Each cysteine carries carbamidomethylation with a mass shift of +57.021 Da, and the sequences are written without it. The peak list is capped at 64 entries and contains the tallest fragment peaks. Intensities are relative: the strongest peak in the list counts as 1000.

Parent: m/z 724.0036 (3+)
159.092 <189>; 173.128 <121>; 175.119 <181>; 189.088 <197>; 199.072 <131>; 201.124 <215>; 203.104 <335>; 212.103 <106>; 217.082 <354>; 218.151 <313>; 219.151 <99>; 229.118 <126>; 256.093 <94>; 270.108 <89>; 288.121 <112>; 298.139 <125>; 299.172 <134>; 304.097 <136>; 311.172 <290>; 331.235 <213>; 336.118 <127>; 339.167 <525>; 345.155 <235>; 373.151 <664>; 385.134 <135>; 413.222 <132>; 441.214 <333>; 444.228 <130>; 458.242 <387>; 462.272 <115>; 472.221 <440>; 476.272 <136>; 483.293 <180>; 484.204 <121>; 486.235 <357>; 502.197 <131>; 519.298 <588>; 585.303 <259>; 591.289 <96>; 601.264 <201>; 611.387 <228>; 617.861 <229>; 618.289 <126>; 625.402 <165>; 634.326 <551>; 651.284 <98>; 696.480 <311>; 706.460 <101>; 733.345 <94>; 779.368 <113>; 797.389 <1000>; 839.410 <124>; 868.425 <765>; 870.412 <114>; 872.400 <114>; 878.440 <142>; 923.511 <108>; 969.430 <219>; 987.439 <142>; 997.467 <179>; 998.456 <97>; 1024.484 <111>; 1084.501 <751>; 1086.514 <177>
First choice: ID[Dehydrated]AGFVEGDTVSEAYDGMIAK
Conf.: 45%
Observed mass: 2168.989 Da
Identified fragments: {"y2": 218.151, "y3": 331.235, "y4": 462.272, "y5": 519.298, "y6": 634.326, "y7": 797.389, "y8": 868.425, "y9": 997.467, "y10": 1084.501, "b4": 339.167, "b5": 486.235, "b6": 585.303, "b10": 987.439, "b11": 1086.514, "y2-NH3": 201.124, "b10-H2O": 969.430, "a4": 311.172, "a5": 458.242, "int DT-CO": 189.088, "int DT-H2O": 199.072, "int DT": 217.082, "int VE": 229.118, "int SEA-H2O": 270.108, "int SEA": 288.121, "int DGM": 304.097, "int YDG": 336.118, "int D[Dehydrated]AGF": 373.151}

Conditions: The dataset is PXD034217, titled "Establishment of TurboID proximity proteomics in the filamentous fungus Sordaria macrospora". Sample source (organism): Sordaria macrospora. Sample details: material: mycelium; medium: Sordaria Westergaard's medium with 50 nM biotin and 40 mg/L arginine; time: 4 days growth; treatment: biotin boost 10 µM, 30 min; extract: biotin affinity purification (Strep-Tactin). The sample was digested using trypsin. Spectra from Q Exactive HF. Fragment m/z values are singly charged equivalents where a charge could be assigned, and as recorded otherwise.